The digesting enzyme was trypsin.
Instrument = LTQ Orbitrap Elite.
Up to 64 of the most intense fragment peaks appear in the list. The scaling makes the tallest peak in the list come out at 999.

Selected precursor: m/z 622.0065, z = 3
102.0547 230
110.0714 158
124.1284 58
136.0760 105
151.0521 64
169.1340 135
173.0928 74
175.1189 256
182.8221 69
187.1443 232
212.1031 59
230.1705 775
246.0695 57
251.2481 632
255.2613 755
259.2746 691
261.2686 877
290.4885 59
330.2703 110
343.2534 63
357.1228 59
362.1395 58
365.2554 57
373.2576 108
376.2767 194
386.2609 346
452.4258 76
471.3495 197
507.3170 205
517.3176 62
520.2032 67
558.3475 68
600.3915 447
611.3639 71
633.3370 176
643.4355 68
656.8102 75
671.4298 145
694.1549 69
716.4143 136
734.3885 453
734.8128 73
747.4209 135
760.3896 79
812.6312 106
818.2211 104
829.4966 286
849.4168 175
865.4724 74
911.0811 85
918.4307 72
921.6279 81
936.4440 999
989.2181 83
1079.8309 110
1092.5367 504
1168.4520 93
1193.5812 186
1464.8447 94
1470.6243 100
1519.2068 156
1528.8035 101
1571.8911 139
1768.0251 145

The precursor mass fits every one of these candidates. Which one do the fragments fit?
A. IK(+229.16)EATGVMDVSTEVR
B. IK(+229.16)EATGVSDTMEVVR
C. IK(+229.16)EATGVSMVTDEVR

(B)
Tally of matched b and y ions: 8 for A, 12 for B and 9 for C.

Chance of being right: 99%
Interpreted peaks: imm E at 102.05, y(1) at 175.12, intact tag at 230.17, internal-TME at 362.14, y(3) at 373.26, b(2) at 471.35, internal-K(+229.16)EA at 558.35, b(3) at 600.39, y(5) at 633.34, a(4) at 643.44, b(4) at 671.43, y(6) at 734.39, b(6) at 829.50, y(7) at 849.42, y(8)-H2O at 918.43, y(8) at 936.44, y(10) at 1092.54, y(11) at 1193.58